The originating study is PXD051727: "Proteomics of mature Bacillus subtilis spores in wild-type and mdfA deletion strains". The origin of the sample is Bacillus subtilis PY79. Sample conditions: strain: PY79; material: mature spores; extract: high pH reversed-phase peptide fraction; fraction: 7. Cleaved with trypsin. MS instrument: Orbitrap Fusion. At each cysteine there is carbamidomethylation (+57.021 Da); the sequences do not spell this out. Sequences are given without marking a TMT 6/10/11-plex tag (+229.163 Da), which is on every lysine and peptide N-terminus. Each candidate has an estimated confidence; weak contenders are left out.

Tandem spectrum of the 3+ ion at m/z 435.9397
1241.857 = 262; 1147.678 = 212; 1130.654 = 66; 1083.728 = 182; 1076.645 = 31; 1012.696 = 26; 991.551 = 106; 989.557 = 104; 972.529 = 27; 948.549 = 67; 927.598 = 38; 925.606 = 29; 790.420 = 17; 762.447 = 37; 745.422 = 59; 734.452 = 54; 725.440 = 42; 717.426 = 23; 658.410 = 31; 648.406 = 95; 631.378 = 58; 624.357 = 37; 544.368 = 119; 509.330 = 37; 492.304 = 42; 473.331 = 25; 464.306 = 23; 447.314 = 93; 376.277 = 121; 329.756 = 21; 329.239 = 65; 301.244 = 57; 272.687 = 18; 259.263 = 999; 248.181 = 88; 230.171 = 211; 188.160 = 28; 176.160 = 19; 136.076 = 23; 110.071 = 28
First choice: VYRNPAK - almost certain, 99%
Modifications: only the fixed ones
Formula: C54[13C]8H102N14[15N]2O14
Calculated mass: 1304.7971 Da
Mass error: +0.2 ppm
Explained intensity: 31%
Cleavages seen: 6 of 6
Source protein: Stage V sporulation protein AF (spoVAF, P31845)
Residues: 11-17
Organism: Bacillus subtilis
Order taken from the database: none
Fragment assignments:
1241.857 = 262 <?>; 1147.678 = 212 <?>; 1130.654 = 66 <?>; 1083.728 = 182 <?>; 1076.645 = 31 <?>; 1012.696 = 26 <?>; 991.551 = 106 <?>; 989.557 = 104 <?>; 972.529 = 27 <?>; 948.549 = 67 <?>; 927.598 = 38 <?>; 925.606 = 29 <?>; 790.420 = 17 <?>; 762.447 = 37 <b4>; 745.422 = 59 <b4-17>; 734.452 = 54 <a4>; 725.440 = 42 <?>; 717.426 = 23 <?>; 658.410 = 31 <y4>; 648.406 = 95 <b3>; 631.378 = 58 <b3-17>; 624.357 = 37 <?>; 544.368 = 119 <y3>; 509.330 = 37 <?>; 492.304 = 42 <b2>; 473.331 = 25 <?>; 464.306 = 23 <a2>; 447.314 = 93 <y2>; 376.277 = 121 <y1>; 329.756 = 21 <?>; 329.239 = 65 <b1>; 301.244 = 57 <a1>; 272.687 = 18 <y3^2>; 259.263 = 999 <?>; 248.181 = 88 <?>; 230.171 = 211 <intact tag>; 188.160 = 28 <?>; 176.160 = 19 <?>; 136.076 = 23 <imm(Y)>; 110.071 = 28 <?>